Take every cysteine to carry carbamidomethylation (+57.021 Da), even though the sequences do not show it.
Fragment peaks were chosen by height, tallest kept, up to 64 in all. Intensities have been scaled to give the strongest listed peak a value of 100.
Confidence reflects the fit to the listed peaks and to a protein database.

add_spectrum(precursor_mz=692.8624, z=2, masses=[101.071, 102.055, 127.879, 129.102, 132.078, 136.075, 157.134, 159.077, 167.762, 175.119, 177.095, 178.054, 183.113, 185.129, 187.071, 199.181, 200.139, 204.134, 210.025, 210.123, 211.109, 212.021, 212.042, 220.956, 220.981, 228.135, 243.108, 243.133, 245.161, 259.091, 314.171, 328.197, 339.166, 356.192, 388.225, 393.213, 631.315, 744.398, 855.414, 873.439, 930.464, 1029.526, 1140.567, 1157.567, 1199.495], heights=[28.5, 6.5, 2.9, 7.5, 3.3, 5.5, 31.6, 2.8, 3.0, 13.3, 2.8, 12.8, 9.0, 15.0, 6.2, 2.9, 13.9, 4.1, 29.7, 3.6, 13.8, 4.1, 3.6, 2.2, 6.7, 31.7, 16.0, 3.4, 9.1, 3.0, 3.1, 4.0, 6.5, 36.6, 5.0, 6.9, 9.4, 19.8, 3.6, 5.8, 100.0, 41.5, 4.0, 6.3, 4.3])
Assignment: LNQVGELNENVR
Confidence: 99%
Other possibilities: nothing close
Chemical formula: C57H97N19O21
Precursor error: -0.3 ppm
Matched intensity: 67%
Bond coverage: 8 of 11
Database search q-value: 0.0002
Order not fixed by the main ion series: L1-N2, N8-E9, N10-V11
Peak annotations: 101.07: Q immonium | 102.06: E immonium | 159.08: int GE-CO | 175.12: y1 | 187.07: int GE | 200.14: a2 | 210.12: b2-H2O | 211.11: b2-NH3 | 228.14: b2 | 243.11: int NQ | 243.13: int EL | 328.20: a3 | 339.17: b3-NH3 | 356.19: b3 | 388.23: y3 | 631.32: y5 | 744.40: y6 | 873.44: y7 | 930.46: y8 | 1029.53: y9 | 1140.57: y10-NH3

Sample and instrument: The proteins were cleaved with trypsin. Acquisition instrument: Orbitrap Fusion. Fragments with a clear isotope pattern were recalculated as singly charged ions.